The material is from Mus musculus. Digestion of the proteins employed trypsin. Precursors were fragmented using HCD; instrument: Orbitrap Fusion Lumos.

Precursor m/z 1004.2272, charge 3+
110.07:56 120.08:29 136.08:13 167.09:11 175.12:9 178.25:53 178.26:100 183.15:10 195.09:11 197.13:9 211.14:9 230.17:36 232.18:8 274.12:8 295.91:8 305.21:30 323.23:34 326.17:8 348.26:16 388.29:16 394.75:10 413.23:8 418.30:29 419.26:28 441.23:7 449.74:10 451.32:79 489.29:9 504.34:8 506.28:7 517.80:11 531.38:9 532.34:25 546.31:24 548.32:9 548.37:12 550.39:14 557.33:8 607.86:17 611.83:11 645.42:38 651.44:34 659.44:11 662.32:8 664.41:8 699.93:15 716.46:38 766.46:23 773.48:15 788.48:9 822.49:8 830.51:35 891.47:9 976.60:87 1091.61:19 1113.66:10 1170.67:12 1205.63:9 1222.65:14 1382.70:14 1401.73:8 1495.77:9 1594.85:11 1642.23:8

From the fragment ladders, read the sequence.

The precursor ion (m/z 1004.2272, charge 3+) has a neutral mass of 3009.660 Da.

Reading the y ions from the C-terminus, with water plus a proton (19.018) as the start:
y1 451.32: +432.30 = K(+304.21)
y2 550.39: +99.07 = V
y3 651.44: +101.05 = T
y4 766.46: +115.02 = D
y6 976.60: +210.14 = a gap that may be L/I + P (this step gives no order)
y7 1113.66: +137.06 = H
y8 1170.67: +57.01 = G
Whole peptide (MH+) minus the last y ion: 1840.00 = a stretch that the mass alone does not identify

Here is the b series, read from the N-terminus and starting from a proton (1.007):
b1 419.26: +418.25 = N with the terminal +304.21
b2 532.34: +113.08 = L/I
b3 645.42: +113.08 = L/I
b4 716.46: +71.04 = A
b5 773.48: +57.02 = G
b6 830.51: +57.03 = G
b? 1091.61: +261.10 = a gap that may be F + N (this step gives no order)
b? 1222.65: +131.04 = M
b? 1495.77: +273.12 = a gap that may be C(+57.02) + L/I, or S + W (this step gives no order)
b? 1594.85: +99.08 = V

From b 1594.85, y 1170.67 and the neutral mass: 246.15 = a gap that may be F + V (this step gives no order)

Result: (+304.21)-NLLAGG[gap 261.10]M[gap 273.12]V[gap 246.15]GH[gap 210.14]DTVK(+304.21), incomplete where a mass is shown. Any L could be I.

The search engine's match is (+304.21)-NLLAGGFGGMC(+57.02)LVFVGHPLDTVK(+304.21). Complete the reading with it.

Gap 261.10 -> FGG (261.111)
Gap 273.12 -> C(+57.02)L (273.115)
Gap 246.15 -> FV (246.137)
Gap 210.14 -> PL (210.137)
The whole peptide comes to 3009.643 Da, against 3009.660 measured.

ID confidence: 99%
Ion assignments: imm(H) at 110.07, imm(F) at 120.08, int(GH-CO) at 167.09, int(PL-CO) at 183.15, int(GH) at 195.09, int(PL) at 211.14, int(C(+57.02)L) at 274.12, whole tag at 305.21, int(PLD) at 326.17, b1 at 419.26, int(FVGH) at 441.23, y1 at 451.32, a2 at 504.34, b2 at 532.34, y7-H2O^2 at 548.32, y2 at 550.39, y7^2 at 557.33, b3 at 645.42, y3 at 651.44, b4 at 716.46, y4 at 766.46, b5 at 773.48, b6 at 830.51, y6 at 976.60, b9 at 1091.61, y7 at 1113.66, y8 at 1170.67, b10-NH3 at 1205.63, b10 at 1222.65, b11 at 1382.70, b12 at 1495.77, b13 at 1594.85